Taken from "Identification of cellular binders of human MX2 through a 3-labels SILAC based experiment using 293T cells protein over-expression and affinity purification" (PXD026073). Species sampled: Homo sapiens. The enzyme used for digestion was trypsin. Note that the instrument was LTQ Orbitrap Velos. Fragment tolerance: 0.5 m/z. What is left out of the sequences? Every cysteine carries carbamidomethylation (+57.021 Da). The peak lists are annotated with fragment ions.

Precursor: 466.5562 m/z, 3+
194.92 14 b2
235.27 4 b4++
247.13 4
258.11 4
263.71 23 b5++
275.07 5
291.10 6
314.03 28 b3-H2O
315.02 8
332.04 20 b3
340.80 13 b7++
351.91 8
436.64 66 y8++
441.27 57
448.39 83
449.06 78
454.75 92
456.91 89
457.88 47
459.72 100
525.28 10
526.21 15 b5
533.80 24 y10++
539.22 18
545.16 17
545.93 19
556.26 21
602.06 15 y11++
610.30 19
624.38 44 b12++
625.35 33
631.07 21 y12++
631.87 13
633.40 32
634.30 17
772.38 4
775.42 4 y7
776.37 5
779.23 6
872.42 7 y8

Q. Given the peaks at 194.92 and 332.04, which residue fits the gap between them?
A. Gap 137.12: histidine (H), residue mass 137.06.

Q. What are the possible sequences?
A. HGHHGPGAQCAHK[Label:2H(4)]
Estimated confidence: near certain

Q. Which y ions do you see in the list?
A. y7, y8, y10, y11 and y12.

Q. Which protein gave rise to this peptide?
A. Dolichyl-diphosphooligosaccharide--protein glycosyltransferase subunit STT3B (STT3B, Q8TCJ2), residues 31 to 43.

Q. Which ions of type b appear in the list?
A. b2, b3, b4, b5, b7 and b12.